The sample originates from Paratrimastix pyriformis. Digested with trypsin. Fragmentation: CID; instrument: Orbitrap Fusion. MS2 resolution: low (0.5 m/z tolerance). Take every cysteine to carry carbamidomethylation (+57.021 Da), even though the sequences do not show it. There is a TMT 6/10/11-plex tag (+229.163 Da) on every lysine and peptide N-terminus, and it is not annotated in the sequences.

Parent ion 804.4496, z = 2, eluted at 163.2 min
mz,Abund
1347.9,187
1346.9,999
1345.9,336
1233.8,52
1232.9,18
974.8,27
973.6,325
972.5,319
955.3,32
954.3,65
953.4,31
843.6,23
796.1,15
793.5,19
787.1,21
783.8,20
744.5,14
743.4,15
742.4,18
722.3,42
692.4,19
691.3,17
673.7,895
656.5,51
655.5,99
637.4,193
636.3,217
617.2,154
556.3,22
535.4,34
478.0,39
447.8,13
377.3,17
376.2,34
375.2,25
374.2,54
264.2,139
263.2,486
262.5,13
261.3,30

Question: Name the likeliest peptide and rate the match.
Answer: {"AAALVSTEPYLPF": 0.99}

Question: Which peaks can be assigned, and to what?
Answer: 263.2 [y2] | 376.2 [y3] | 556.3 [b4] | 636.3 [y5] | 655.5 [b5] | 656.5 [b5 M+1] | 742.4 [b6] | 843.6 [b7] | 953.4 [y8] | 954.3 [b8-H2O] | 955.3 [b8-H2O M+1] | 972.5 [b8] | 1345.9 [b11]

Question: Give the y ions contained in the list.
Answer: y2, y3, y5 and y8.

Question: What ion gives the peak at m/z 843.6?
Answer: That peak, m/z 843.6, is b7: the first 7 residues (AAALVST), charge 1+.